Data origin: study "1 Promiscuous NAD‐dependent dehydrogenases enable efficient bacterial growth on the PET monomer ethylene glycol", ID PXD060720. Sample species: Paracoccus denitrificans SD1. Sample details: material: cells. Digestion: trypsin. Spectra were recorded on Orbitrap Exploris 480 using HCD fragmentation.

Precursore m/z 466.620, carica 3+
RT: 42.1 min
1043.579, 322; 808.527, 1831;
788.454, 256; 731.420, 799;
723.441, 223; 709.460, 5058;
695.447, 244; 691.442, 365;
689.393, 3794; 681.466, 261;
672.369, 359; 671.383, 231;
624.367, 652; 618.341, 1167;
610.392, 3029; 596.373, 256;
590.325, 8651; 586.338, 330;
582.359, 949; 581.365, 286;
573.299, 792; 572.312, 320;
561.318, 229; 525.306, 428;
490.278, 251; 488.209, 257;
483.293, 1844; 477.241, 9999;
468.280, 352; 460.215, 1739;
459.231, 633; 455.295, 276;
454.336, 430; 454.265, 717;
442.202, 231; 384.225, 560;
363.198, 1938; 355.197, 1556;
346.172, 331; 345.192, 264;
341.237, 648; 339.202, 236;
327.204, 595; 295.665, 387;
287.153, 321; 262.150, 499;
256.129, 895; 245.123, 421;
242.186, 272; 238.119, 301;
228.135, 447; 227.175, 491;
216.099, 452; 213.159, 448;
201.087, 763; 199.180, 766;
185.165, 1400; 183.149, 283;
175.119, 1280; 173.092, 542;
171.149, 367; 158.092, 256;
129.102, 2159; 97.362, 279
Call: LLKPSAVVINTSR
Posterior probability: 99%
Modifications: none
Species: Paracoccus denitrificans
Precursor neutral mass: 1396.838 Da
Residues the ladder does not order: P4-A6
Matched peaks: {"y1-17": 158.092, "y1": 175.119, "int VI-28": 185.165, "a2": 199.180, "int VI": 213.159, "int NT": 216.099, "b2": 227.175, "int IN": 228.135, "int PSA-18": 238.119, "int LK": 242.186, "y2-17": 245.123, "int PSA": 256.129, "y2": 262.150, "y5-17^2": 287.153, "y5^2": 295.665, "int VIN": 327.204, "y3-17": 346.172, "int PSAV": 355.197, "y3": 363.198, "int KPSA": 384.225, "int PSAVV": 454.265, "y4-18": 459.231, "y4-17": 460.215, "y4": 477.241, "y5-18": 572.312, "y5-17": 573.299, "y11^2": 586.338, "y5": 590.325, "b6": 610.392, "y6-18": 671.383, "y6-17": 672.369, "a7": 681.466, "y6": 689.393, "b7-18": 691.442, "b7": 709.460, "y7": 788.454, "b8": 808.527, "y10": 1043.579}
Probably mixed in: AEIGAMLAR (2+), giving b2 201.087, y4 490.278, y5 561.318, y6 618.341, y7 731.420